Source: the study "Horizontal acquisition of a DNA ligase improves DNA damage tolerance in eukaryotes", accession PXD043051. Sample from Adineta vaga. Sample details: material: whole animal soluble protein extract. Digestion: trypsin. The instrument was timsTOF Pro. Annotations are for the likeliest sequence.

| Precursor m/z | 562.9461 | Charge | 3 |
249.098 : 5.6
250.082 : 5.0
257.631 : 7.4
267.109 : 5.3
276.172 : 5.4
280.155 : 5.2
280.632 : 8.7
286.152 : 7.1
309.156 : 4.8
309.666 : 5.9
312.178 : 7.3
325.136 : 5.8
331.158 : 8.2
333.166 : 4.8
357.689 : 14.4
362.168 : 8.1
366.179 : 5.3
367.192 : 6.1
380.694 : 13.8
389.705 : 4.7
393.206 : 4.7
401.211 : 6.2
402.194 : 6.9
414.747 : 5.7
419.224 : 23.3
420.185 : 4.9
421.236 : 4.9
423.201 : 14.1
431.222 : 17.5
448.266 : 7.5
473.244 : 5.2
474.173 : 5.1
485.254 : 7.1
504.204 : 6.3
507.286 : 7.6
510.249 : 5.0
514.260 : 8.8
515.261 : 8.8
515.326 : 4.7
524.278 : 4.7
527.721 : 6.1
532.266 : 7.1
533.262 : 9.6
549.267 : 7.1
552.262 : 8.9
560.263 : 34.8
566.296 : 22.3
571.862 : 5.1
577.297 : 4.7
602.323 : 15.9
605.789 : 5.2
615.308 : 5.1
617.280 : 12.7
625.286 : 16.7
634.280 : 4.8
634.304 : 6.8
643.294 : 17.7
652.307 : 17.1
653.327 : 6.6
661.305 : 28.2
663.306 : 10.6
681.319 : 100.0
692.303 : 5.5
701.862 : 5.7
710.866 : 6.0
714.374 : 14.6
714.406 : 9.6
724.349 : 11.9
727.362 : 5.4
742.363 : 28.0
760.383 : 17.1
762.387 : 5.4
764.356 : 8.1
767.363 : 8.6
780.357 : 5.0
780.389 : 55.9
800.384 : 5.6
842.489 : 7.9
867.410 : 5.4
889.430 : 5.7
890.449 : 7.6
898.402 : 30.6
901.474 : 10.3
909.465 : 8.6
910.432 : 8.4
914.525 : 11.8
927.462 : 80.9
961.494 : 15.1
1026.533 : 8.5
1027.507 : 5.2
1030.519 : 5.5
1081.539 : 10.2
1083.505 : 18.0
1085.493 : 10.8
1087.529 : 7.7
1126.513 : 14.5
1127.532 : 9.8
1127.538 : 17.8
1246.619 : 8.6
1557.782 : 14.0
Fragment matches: {"y4": 419.224, "y5 +F": 566.296, "y6 +D": 681.319, "y7 +V": 780.389, "y8 +F": 927.462, "y9 +V": 1026.533, "y13++": 710.866, "y14 +H": 1557.782, "b2 +EH": 267.109, "b4 +GV": 423.201, "b5 +H": 560.263, "b5++": 280.632, "b6 +T": 661.305, "b6++": 331.158, "b7 +V": 760.383, "b7++": 380.694, "b12++": 663.306, "y4-H2O": 401.211, "y4-NH3": 402.194, "y5-NH3": 549.267, "y7-H2O": 762.387, "y8-NH3": 910.432, "y11-H2O": 1246.619, "y13-H2O++": 701.862, "b2-H2O": 249.098, "b6-H2O": 643.294, "b7-H2O": 742.363, "b8-H2O": 889.430, "b10-H2O++": 552.262, "a5": 532.266, "internal-HTVF": 485.254}
Suggested sequence: EHGVHTVFVDFGNTK, near certain, 99%
Molecular formula: C76H111N21O23 | Monoisotopic mass: 1685.8162 Da | Precursor error: +0.2 ppm | Matched intensity: 50% | Backbone bonds with an ion: 11 of 14 | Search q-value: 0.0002 | Residues whose order the peaks leave open: G3-V4, N13-K15